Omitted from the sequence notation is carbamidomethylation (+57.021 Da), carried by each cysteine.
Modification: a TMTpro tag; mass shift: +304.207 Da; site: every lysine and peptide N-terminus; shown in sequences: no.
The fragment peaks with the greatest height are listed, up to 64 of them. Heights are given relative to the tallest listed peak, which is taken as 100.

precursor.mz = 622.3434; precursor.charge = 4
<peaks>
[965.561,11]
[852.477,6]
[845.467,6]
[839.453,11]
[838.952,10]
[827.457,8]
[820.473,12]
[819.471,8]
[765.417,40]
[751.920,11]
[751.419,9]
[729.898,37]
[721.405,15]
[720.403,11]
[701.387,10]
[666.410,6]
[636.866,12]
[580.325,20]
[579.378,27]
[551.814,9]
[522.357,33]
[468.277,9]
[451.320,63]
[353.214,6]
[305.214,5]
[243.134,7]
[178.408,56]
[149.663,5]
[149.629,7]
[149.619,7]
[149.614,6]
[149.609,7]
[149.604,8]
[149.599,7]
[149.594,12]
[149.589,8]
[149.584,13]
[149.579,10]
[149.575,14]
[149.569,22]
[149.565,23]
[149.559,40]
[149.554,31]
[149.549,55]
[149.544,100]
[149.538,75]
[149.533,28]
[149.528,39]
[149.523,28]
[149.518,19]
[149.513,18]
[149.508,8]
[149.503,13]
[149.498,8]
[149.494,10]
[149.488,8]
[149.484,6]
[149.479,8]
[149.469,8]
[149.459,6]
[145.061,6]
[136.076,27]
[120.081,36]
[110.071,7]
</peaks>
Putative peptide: YPSLSLHGIEGAFSGSGAK [very high, 99%]
Modifications: only the fixed ones
Theoretical neutral mass: 2485.3462 Da
Error: -0.7 ppm
Intensity explained: 32%
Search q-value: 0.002
Protein match: Cytosolic non-specific dipeptidase (CNDP2, Q96KP4)
Position in protein: 311-329
Species: Homo sapiens
Observed mass: 2485.344 Da
Labelled peaks: {"451.320": "y1", "765.417": "b12++", "729.898": "b11++", "120.081": "imm. F", "522.357": "y2", "136.076": "imm. Y", "579.378": "y3", "580.325": "b8++", "636.866": "b9++", "965.561": "b6", "839.453": "b13++ isotope", "838.952": "b13++", "701.387": "b10++", "468.277": "b1", "551.814": "b7++", "110.071": "imm. H", "852.477": "b5", "666.410": "y4", "353.214": "y5-H2O++", "305.214": "intact tag"}

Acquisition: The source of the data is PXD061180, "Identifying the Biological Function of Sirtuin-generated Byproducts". Sampled organism(s): Homo sapiens. The sample: strain: HCT116; material: cell lysate; extract: soluble fraction after 48-58 °C heat gradient; multiplexed treatments: water control, O-acetyl-ADP-ribose, ADP-ribose, nicotinamide, NAD, AMP (1 mM each). Proteins were digested with trypsin. The mass spectrometer used was Orbitrap Fusion Lumos, with HCD as the fragmentation method.